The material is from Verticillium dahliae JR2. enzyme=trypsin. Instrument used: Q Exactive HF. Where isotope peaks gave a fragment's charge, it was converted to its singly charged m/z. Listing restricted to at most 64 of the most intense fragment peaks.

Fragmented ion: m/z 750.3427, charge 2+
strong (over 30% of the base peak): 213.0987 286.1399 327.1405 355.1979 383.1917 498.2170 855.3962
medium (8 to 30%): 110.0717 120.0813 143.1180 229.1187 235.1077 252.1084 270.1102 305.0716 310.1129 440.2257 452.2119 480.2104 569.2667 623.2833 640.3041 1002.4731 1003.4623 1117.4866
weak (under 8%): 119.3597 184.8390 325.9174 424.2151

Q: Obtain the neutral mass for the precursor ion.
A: 1498.671 Da, calculated as (m/z − 1.00728) × 2.

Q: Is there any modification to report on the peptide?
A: Yes, cyclisation to pyroglutamate on the N-terminus.

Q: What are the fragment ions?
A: y2+ +HG = 213.0987 | y3+ +N = 327.1405 | y4+ +I = 440.2257 | y5+ +E = 569.2667 | y6+ +A = 640.3041 | y8+ +SQ = 855.3962 | y9+ +F = 1002.4731 | y10+ +D = 1117.4866 | b3+ +[-17.0265]-QTG = 270.1102 | b4+ +L = 383.1917 | b5+ +D = 498.2170 | y3-NH3+ = 310.1129 | y6-NH3+ = 623.2833 | b5-H2O+ = 480.2104 | a4+ = 355.1979 | int. LD = 229.1187 | int. FS = 235.1077 | int. NH = 252.1084 | int. GLD = 286.1399 | imm(H) = 110.0717 | imm(F) = 120.0813

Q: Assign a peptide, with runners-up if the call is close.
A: [-17.0265]-QTGLDFSQAEINHG
ID confidence: secure, 99%

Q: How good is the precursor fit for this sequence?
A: The m/z calculates to 750.3417, so the error is +1.3 ppm.

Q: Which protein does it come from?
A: Nuclear movement protein nudC (BJF96_g841, A0A2J8EES7), residues 178 to 191.

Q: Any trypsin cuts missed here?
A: None.

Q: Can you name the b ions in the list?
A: b3, b4 and b5.